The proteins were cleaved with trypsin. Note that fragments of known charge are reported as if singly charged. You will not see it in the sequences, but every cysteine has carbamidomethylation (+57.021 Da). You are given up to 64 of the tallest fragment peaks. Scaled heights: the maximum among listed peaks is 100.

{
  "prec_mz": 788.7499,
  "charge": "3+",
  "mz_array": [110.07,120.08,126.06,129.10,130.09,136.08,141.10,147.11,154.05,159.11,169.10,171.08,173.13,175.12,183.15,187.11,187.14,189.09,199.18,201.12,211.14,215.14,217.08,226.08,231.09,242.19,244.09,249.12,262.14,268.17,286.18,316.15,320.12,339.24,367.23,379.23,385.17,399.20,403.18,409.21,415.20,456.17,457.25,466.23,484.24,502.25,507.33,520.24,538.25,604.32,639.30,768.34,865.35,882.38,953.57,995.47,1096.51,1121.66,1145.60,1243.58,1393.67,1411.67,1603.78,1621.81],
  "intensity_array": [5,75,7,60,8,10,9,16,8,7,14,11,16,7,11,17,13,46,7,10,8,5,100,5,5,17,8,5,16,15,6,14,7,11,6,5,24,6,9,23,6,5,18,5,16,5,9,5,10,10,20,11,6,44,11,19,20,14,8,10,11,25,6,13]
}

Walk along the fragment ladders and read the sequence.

The precursor's neutral mass is 2363.228 Da, given m/z 788.7499 and charge 3+.

y-ion ladder, read starting at the C-terminus, from H2O plus a proton (19.018):
y1 147.11: +128.09 = K
y2 262.14: +115.03 = D
y3 409.21: +147.07 = F
y4 538.25: +129.04 = E
y5 639.30: +101.05 = T
y6 768.34: +129.04 = E
y7 882.38: +114.04 = N
y8 995.47: +113.09 = L/I
y9 1096.51: +101.04 = T
y10 1243.58: +147.07 = F
y12 1411.67: +168.09 = tentatively A + P, order unknown
y14 1621.81: +210.14 = tentatively L/I + P, order unknown
Interval from the last y ion to the full peptide (MH+): 742.43 = an unassigned stretch

Reading from the N-terminal end, the b series starts at a proton (1.007):
b2 217.08: +216.07 = tentatively D + T, or E + S, order unknown
b3 316.15: +99.07 = V
b4 403.18: +87.03 = S
b5 502.25: +99.07 = V
b(n) 953.57: +451.32 = an unassigned stretch
b(n) 1121.66: +168.09 = tentatively A + P, order unknown

From b 502.25, y 1621.81 and the neutral mass: 241.18 = tentatively K + L/I, order unknown

Result: [216.07 Da]VSV[241.18 Da][210.14 Da][168.09 Da]FTLNETEFDK, incomplete where a mass is shown. Leu and Ile weigh the same, so both are written L.

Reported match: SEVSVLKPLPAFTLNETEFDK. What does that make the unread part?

216.07 = SE (calculated 216.075)
241.18 = LK (calculated 241.179)
210.14 = PL (calculated 210.137)
168.09 = PA (calculated 168.090)
Its calculated mass is 2363.226 Da, and the precursor gives 2363.228.

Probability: 99%
Ions assigned: 120.08 F immonium; 129.10 y1-H2O; 130.09 y1-NH3; 141.10 internal PA-CO; 147.11 y1; 159.11 internal VS-CO; 169.10 internal PA; 183.15 internal PL-CO; 187.11 internal VS; 187.14 internal TL-CO; 189.09 a2; 211.14 internal PL; 215.14 internal TL; 217.08 b2; 226.08 internal NE-H2O; 242.19 internal LK; 244.09 internal NE; 249.12 internal FT; 262.14 y2; 268.17 internal VSV-H2O; 286.18 internal VSV; 316.15 b3; 339.24 internal LKP; 379.23 internal PLPA; 385.17 b4-H2O; 403.18 b4; 409.21 y3; 484.24 b5-H2O; 502.25 b5; 520.24 y4-H2O; 538.25 y4; 639.30 y5; 768.34 y6; 865.35 y7-NH3; 882.38 y7; 953.57 b9; 995.47 y8; 1096.51 y9; 1121.66 b11; 1243.58 y10; 1393.67 y12-H2O; 1411.67 y12; 1621.81 y14